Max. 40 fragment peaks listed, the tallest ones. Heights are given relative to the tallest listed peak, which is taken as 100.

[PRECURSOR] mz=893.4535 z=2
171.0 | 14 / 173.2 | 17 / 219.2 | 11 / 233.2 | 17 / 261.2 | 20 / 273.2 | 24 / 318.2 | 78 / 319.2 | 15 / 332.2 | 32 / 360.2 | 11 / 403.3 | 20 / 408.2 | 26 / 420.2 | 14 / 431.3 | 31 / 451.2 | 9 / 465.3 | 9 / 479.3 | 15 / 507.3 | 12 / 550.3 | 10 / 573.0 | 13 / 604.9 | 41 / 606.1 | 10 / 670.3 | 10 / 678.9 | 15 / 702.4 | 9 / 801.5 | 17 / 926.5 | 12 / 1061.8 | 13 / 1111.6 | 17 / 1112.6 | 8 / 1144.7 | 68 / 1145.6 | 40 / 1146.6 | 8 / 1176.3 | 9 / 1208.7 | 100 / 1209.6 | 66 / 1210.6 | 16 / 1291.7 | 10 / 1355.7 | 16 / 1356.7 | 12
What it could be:
1. VAFLFPGQGAQYVGM(+15.99)GK, probability 99%
Modified residues: oxidation on M15 | Mass error: +0.3 ppm | Intensity explained: 53% | Protein match: Malonyl CoA-acyl carrier protein transacylase (Ccel_0683, B8I7Q6) | Measured neutral mass: 1784.892 Da
Explained peaks: 171.0 (b2+), 318.2 (b3+), 403.3 (a4+), 408.2 (y4+), 431.3 (b4+), 507.3 (y5+), 550.3 (a5+), 604.9 (y12++), 670.3 (y6+), 926.5 (y9+), 1111.6 (y11+), 1112.6 (y11+ M+1), 1208.7 (y12+), 1209.6 (y12+ M+1), 1355.7 (y13+), 1356.7 (y13+ M+1)

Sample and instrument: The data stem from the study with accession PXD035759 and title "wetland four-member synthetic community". Sample details: organism: Ruminiclostridium cellulolyticum + Desulfovibrio vulgaris + Methanospirillum hungatei + Methanosaeta concilii; strain: H10 + Hildenborough + JF-1 + GP6; material: cells (quad-culture cell pellet); medium: modified VM medium with 10 g/L cellulose. Peptides were generated by digestion with trypsin. Acquisition details: instrument LTQ Orbitrap Elite, fragmentation HCD. Fragment m/z values are accurate only to about 0.5.